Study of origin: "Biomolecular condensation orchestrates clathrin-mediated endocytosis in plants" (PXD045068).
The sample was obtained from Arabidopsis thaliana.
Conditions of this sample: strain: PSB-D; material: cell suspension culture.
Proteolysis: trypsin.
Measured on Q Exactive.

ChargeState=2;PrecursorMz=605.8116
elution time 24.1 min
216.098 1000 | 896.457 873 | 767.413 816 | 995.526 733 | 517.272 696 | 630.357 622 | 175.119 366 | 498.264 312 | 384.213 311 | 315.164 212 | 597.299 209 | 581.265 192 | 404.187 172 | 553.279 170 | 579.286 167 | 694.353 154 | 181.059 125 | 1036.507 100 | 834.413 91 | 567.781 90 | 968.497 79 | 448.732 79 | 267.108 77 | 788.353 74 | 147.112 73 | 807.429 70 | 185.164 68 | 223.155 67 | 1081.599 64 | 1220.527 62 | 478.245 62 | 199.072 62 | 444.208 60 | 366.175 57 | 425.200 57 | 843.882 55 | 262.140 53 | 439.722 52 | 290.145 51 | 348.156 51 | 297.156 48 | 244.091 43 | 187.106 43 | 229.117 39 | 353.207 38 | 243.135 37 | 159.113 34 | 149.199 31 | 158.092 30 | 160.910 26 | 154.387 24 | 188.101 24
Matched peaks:
  216.098 b2
  896.457 y7
  767.413 y6
  995.526 y8
  517.272 y4
  630.357 y5
  175.119 y1
  498.264 y8^2+
  384.213 y6^2+
  315.164 b3
  597.299 precursor-NH3^2+
  581.265 b5
  404.187 y3
  694.353 b6
  1036.507 b9
  448.732 y7^2+
  267.108 EH internal
  807.429 b7
  199.072 b2-NH3
  444.208 b4
  366.175 VEH internal
  439.722 y7-H2O^2+
  290.145 y2
  297.156 b3-H2O
  229.117 VE internal
  158.092 y1-NH3
  188.101 a2
Likeliest peptide: SQVEHILNDR [99%]
Mods: none
Formula: C50H83N17O18
Mass error: -1.3 ppm
Explained intensity: 81%
Residues the ladder does not order: S1-Q2